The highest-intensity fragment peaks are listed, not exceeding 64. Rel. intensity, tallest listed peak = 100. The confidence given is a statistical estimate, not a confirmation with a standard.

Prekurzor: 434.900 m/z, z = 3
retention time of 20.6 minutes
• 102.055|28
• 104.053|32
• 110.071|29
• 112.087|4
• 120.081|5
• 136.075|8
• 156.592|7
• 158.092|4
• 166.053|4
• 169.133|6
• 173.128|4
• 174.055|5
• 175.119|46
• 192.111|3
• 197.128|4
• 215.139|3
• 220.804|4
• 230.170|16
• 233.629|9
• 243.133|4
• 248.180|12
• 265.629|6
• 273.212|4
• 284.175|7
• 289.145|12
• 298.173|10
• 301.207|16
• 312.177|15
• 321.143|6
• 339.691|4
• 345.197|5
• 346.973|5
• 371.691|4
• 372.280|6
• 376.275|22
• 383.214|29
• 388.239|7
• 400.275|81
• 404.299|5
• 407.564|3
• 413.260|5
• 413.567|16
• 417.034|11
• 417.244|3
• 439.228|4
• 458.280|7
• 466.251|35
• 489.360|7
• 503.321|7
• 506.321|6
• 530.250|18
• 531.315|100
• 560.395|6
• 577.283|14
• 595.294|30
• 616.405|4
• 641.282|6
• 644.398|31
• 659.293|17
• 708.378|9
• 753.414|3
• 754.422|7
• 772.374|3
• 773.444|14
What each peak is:
175.119,y1+ +R
312.177,y2+ +H
156.592,y2++
383.214,y3+ +A
192.111,y3++
530.250,y4+ +M(+15.99)
265.629,y4++
659.293,y5+ +E
772.374,y6+ +L
301.207,b1+ +(+229.16)-A
400.275,b2+ +V
531.315,b3+ +M
644.398,b4+ +L
773.444,b5+ +E
158.092,y1-NH3+
466.251,y4-CH4SO+
233.629,y4-CH4SO++
595.294,y5-CH4SO+
641.282,y5-H2O+
321.143,y5-H2O++
708.378,y6-CH4SO+
273.212,a1+
372.280,a2+
503.321,a3+
616.405,a4+
413.567,precursor-CH4SO+++
215.139,internal-LE-CO
243.133,internal-LE
102.055,imm. E
104.053,imm. M
110.071,imm. H
112.087,imm. R-NH3
230.170,whole tag
Sequence: (+229.16)-AVMLEM(+15.99)AHR, probability 0.99
Elemental formula: C52[13C]4H96N15[15N]O15S2 | Calculated mass: 1301.6787 Da | Share of listed intensity explained: 75% | Backbone bonds with an ion: 8 of 8 | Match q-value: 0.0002 | Residues whose order the peaks leave open: none

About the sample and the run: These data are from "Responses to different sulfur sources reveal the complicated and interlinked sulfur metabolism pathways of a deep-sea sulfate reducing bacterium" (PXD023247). Sample: Oceanidesulfovibrio marinus. Protease used: trypsin. MS2 spectra: HCD, acquired on Q Exactive Plus.